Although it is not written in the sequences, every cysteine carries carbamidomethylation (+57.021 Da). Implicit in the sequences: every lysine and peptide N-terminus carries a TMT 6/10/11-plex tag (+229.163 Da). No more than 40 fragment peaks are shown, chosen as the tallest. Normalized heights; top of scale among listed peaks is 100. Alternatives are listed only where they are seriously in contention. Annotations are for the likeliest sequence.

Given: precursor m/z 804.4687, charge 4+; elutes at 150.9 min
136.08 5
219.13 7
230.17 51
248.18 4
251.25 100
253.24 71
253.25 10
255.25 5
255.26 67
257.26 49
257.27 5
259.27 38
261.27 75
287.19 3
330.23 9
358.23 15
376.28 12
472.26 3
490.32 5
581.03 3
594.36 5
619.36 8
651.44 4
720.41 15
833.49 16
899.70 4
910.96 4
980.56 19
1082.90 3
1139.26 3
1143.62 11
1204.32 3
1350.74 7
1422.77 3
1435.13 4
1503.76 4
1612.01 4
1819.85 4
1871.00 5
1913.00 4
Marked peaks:
230.17 → whole tag
980.56 → y6
833.49 → y5
720.41 → y4
358.23 → b2
376.28 → y1
1143.62 → y7
330.23 → a2
619.36 → y3
490.32 → y2
136.08 → immonium Y
287.19 → b1
Candidate sequences: {"GAPLKTPVTEDKFYFLTENK": "90%"}
Modifications: only the fixed ones | Chemical formula: C139[13C]16H244N28[15N]4O40 | Monoisotopic mass: 3213.8461 Da | Error: -0.1 ppm | Share of listed intensity explained: 25% | Backbone bonds with an ion: 9 of 19 | Measured neutral mass: 3213.846 Da | Order not fixed by the main ion series: P3-F13

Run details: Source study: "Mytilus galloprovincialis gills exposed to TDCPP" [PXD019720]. Source organism: Mytilus galloprovincialis. Experimental condition: run type: fraction series; material: gills; mixed conditions: control, solvent control (acetone) and TDCPP 10 µg/L at 7 and 28 days; extract: high pH reversed-phase peptide fraction; fraction: fraction 7. enzyme=trypsin. Instrument: LTQ Orbitrap Elite.